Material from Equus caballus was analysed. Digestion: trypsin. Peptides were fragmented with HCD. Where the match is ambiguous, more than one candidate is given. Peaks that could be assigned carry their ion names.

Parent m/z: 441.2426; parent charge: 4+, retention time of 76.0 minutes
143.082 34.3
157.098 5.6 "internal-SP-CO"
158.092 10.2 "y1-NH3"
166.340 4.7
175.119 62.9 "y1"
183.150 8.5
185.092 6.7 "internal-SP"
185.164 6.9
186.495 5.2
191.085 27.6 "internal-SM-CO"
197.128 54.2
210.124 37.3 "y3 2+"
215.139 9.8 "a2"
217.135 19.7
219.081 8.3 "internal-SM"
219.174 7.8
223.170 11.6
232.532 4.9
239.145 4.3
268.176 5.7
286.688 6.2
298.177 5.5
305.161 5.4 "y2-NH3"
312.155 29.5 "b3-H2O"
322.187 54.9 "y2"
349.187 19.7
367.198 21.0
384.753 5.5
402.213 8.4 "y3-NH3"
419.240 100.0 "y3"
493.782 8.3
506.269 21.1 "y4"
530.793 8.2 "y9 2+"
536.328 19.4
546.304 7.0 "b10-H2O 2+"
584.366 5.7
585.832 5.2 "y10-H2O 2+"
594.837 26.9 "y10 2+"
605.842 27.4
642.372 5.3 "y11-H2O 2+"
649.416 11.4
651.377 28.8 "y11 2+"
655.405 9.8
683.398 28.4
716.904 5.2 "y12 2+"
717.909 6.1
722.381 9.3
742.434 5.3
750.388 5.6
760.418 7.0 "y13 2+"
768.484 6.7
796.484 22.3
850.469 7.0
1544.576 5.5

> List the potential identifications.
EISMLKRPPGFSPFR (99%)

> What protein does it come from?
Thiol proteinase inhibitor (KNG1, A0A5F5PUE2), residues 377 to 391.